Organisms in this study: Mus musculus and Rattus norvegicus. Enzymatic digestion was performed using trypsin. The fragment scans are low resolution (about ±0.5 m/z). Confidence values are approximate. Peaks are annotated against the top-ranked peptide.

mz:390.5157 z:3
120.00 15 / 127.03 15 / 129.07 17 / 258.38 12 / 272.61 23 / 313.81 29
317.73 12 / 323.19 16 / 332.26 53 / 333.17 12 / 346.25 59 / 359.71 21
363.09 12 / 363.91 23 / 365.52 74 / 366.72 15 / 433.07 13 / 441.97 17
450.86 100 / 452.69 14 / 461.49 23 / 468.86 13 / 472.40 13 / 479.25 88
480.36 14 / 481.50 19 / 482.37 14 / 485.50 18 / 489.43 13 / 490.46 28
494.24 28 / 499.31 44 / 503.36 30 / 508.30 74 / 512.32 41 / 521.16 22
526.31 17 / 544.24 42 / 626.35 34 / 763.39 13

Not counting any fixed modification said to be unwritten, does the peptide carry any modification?
No, none to report.

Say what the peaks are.
120.00 -> immonium F; 127.03 -> a2; 129.07 -> y1-H2O; 272.61 -> b5++; 313.81 -> y6++; 346.25 -> b6++; 450.86 -> y8++; 452.69 -> b9-H2O++; 479.25 -> y5; 480.36 -> y5 isotope; 503.36 -> b10-H2O++; 508.30 -> y9++; 512.32 -> b10++; 544.24 -> b5; 626.35 -> y6; 763.39 -> y7

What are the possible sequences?
GPDHHFSGSTK
Confidence: secure, 99%

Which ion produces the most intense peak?
m/z 450.86 is identified as y8++, representing the last 8 residues (HHFSGSTK), charge 2+.

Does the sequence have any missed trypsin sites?
Missed cleavages: none.

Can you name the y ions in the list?
y5, y6, y7, y8 and y9.